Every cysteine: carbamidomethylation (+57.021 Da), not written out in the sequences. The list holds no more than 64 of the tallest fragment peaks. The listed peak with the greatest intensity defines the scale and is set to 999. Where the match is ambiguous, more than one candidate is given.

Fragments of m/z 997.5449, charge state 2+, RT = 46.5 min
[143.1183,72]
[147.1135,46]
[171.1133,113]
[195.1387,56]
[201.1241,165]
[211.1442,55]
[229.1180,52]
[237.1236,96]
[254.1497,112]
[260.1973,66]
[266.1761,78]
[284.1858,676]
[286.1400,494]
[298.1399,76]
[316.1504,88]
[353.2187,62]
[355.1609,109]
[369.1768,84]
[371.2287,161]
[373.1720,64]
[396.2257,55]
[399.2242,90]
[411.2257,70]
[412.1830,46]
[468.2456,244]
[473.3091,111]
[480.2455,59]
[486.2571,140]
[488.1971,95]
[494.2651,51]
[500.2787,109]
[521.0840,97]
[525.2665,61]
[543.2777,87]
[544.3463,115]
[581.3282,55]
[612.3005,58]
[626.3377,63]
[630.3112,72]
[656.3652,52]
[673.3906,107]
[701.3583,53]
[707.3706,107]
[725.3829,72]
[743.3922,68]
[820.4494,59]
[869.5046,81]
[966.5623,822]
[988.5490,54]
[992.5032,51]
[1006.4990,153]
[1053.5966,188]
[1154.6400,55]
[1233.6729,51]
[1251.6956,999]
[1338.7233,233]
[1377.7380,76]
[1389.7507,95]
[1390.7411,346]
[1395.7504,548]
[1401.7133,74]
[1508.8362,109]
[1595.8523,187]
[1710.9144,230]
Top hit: AVDISLGSPTSPPVEAGGVLK
Chance of being right: 0.99
Modifications: none
Formula: C88H148N22O30
Precursor mass error: +1.0 ppm
Bonds covered: 16 of 20
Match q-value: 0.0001
Protein match: Mce family protein (MXAN_0251, Q1DFP1)
Protein positions: 120-140
Taxon: Myxococcus xanthus
Order not fixed by the main ion series: A1-V2, P13-V14, G17-V19
Peak identities:
[143.1183,72] = a2+
[147.1135,46] = y1+
[171.1133,113] = b2+
[195.1387,56] = none
[201.1241,165] = int IS
[211.1442,55] = none
[229.1180,52] = int DI
[237.1236,96] = none
[254.1497,112] = none
[260.1973,66] = y2+
[266.1761,78] = none
[284.1858,676] = none
[286.1400,494] = b3+
[298.1399,76] = int DIS-H2O
[316.1504,88] = int DIS
[353.2187,62] = none
[355.1609,109] = none
[369.1768,84] = none
[371.2287,161] = a4+
[373.1720,64] = int SPTS
[396.2257,55] = none
[399.2242,90] = b4+
[411.2257,70] = none
[412.1830,46] = none
[468.2456,244] = b5-H2O+
[473.3091,111] = y5+
[480.2455,59] = int PTSPP
[486.2571,140] = b5+
[488.1971,95] = none
[494.2651,51] = int PPVEA
[500.2787,109] = none
[521.0840,97] = none
[525.2665,61] = none
[543.2777,87] = none
[544.3463,115] = y6+
[581.3282,55] = b6-H2O+
[612.3005,58] = none
[626.3377,63] = none
[630.3112,72] = none
[656.3652,52] = b7+
[673.3906,107] = y7+
[701.3583,53] = none
[707.3706,107] = none
[725.3829,72] = b8-H2O+
[743.3922,68] = b8+
[820.4494,59] = none
[869.5046,81] = y9+
[966.5623,822] = y10+
[988.5490,54] = precursor-H2O++
[992.5032,51] = none
[1006.4990,153] = none
[1053.5966,188] = y11+
[1154.6400,55] = y12+
[1233.6729,51] = none
[1251.6956,999] = y13+
[1338.7233,233] = y14+
[1377.7380,76] = y15-H2O+
[1389.7507,95] = none
[1390.7411,346] = none
[1395.7504,548] = y15+
[1401.7133,74] = none
[1508.8362,109] = y16+
[1595.8523,187] = none
[1710.9144,230] = none

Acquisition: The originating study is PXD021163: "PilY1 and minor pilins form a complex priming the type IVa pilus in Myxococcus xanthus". Species: Myxococcus xanthus DK 1622. Conditions of this sample: strain: DK1622 derivative. The digestion used trypsin. Acquisition was done on Q Exactive.